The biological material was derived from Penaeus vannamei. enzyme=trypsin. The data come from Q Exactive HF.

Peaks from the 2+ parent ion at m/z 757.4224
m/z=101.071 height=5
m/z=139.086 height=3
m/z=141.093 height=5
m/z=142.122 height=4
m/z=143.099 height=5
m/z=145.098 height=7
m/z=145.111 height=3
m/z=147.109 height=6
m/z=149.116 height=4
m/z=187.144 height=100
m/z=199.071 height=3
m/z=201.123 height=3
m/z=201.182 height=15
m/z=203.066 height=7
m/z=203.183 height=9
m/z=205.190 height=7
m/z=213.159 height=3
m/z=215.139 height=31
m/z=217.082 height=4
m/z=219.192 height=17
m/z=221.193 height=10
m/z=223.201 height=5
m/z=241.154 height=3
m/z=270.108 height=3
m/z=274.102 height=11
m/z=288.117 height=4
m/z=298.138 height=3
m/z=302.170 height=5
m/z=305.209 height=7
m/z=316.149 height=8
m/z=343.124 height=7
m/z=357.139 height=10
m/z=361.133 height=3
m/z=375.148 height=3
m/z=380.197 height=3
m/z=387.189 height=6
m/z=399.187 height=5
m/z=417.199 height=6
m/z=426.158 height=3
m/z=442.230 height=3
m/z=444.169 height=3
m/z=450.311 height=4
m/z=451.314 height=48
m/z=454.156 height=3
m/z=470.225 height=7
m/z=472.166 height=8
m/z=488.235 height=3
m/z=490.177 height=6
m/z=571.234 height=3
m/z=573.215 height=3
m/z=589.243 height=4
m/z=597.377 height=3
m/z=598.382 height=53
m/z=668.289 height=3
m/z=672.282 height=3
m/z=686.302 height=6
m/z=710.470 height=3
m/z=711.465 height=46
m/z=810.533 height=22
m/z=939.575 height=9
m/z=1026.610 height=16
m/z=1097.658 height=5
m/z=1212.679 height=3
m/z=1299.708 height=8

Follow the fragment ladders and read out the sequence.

Precursor m/z 757.4224 at 2+ works out to 1512.830 Da neutral mass.

The y ions, taken from the C-terminus, build up from water plus a proton (19.018):
y1 451.314: +432.296 = K(+304.21)
y2 598.382: +147.068 = F
y3 711.465: +113.083 = L/I
y4 810.533: +99.068 = V
y5 939.575: +129.042 = E
y6 1026.610: +87.035 = S
y7 1097.658: +71.048 = A
y8 1212.679: +115.021 = D
y9 1299.708: +87.029 = S
Difference between MH+ and the last y ion: 214.13 = a gap consistent with L/I + T

Take a proton (1.007) as the start and read the b series from the N-terminus:
b2 215.139: +214.132 = a gap consistent with L/I + T
b3 302.170: +87.031 = S
b4 417.199: +115.029 = D
b5 488.235: +71.036 = A

These singly charged ions give only part of the sequence: [214.132]SDASEVLFK[iTRAQ8plex]. Leu and Ile weigh the same, so both are written L.

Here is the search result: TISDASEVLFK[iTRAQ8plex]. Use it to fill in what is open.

214.132: TI, 214.132 by calculation
Total: 1512.834 Da calculated, 1512.830 Da from the precursor.

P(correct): 99%
Peak labels:
451.314,y1
598.382,y2
711.465,y3
810.533,y4
939.575,y5
1026.610,y6
1097.658,y7
1212.679,y8
1299.708,y9
215.139,b2
302.170,b3
417.199,b4
488.235,b5
399.187,b4-H2O
470.225,b5-H2O
686.302,b7-H2O
187.144,a2
199.071,SE-H2O internal
201.123,IS internal
203.066,SD internal
213.159,VL internal
217.082,SE internal
270.108,ASE-H2O internal
274.102,SDA internal
288.117,ASE internal
298.138,ISD-H2O internal
316.149,ISD internal
361.133,SDAS internal
387.189,ISDA internal
305.209,cleaved tag